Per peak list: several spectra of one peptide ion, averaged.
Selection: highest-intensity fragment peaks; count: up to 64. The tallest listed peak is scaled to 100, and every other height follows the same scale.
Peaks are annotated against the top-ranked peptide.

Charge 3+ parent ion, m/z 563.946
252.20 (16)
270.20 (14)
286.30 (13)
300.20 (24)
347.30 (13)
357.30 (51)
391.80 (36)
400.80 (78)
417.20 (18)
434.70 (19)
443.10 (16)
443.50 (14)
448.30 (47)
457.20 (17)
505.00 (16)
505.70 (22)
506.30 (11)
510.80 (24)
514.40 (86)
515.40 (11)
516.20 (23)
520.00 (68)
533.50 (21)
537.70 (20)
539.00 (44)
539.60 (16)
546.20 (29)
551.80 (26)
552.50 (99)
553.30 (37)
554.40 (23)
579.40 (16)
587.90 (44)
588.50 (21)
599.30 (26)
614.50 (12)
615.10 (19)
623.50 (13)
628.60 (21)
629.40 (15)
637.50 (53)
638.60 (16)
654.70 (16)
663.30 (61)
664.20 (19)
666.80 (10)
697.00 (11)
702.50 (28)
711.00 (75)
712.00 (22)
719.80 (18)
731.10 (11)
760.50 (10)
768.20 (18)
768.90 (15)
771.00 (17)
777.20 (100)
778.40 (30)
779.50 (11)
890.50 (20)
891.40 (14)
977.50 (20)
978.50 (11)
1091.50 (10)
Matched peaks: 270.20: y3 +HGG, 417.20: y4 +F, 516.20: y5 +V, 663.30: y6 +F, 890.50: y8 +LN, 977.50: y9 +S, 1091.50: y10 +N, 546.20: y10++, 615.10: y11++ +H, 719.80: y13++ +LP, 599.30: b5, 300.20: b5++, 357.30: b6++ +N, 400.80: b7++ +S, 457.20: b8++ +L, 514.40: b9++ +N, 587.90: b10++ +F, 637.50: b11++ +V, 711.00: b12++ +F, 520.00: b13+++ +H, 539.00: b14+++ +G, 391.80: b7-H2O++, 448.30: b8-H2O++, 252.20: b2 or y3-H2O, 777.20: y7 or y14++, 664.20: y6 iso1, 891.40: y8 iso1, 978.50: y9 iso1
Top hit: HNLPHNSLNFVFHGG
Estimated confidence: 99%
Modified residues: none | Share of listed intensity explained: 59% | Cleavages seen: 12 of 14 | Source protein: Fructose-bisphosphate aldolase class 2 (fbaA, P0AB71) | Residues: 253-267 | Order taken from the database: H1-N2, L3-P4

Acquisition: The biological source of the sample is Escherichia coli. Ion dissociation was performed by CID. Fragment masses are of low resolution, good to about 0.5 m/z.